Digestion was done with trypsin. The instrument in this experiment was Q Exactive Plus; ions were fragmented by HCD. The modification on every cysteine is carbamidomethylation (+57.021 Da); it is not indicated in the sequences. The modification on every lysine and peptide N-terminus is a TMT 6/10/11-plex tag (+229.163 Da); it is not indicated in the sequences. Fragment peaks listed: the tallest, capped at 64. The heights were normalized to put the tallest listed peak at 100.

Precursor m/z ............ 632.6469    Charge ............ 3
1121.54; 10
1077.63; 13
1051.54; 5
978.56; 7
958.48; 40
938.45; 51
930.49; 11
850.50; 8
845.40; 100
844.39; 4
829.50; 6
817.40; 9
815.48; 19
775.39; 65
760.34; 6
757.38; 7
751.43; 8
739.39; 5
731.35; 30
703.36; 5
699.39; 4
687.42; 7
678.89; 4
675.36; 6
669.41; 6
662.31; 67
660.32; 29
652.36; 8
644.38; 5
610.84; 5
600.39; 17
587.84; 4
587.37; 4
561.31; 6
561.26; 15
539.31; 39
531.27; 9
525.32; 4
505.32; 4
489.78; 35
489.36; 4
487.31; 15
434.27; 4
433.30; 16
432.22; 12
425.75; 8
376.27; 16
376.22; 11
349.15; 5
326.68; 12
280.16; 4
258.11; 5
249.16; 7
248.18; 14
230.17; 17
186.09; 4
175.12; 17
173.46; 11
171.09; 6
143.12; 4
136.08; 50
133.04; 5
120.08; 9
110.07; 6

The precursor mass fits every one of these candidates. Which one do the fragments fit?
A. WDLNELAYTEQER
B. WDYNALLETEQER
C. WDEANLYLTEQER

Answer: C
Per candidate, the matched b and y ions number 5 for A, 5 for B and 13 for C.

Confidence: 0.99
Ion assignments: 136.08 (imm. Y) | 175.12 (y1+) | 186.09 (internal AN) | 230.17 (intact tag) | 258.11 (internal EQ) | 432.22 (y3+) | 531.27 (b2+) | 561.26 (y4+) | 660.32 (b3+) | 662.31 (y5+) | 703.36 (a4+) | 731.35 (b4+) | 757.38 (y6-H2O+) | 775.39 (y6+) | 817.40 (a5+) | 845.40 (b5+) | 930.49 (a6+) | 938.45 (y7+) | 958.48 (b6+) | 1051.54 (y8+) | 1121.54 (b7+)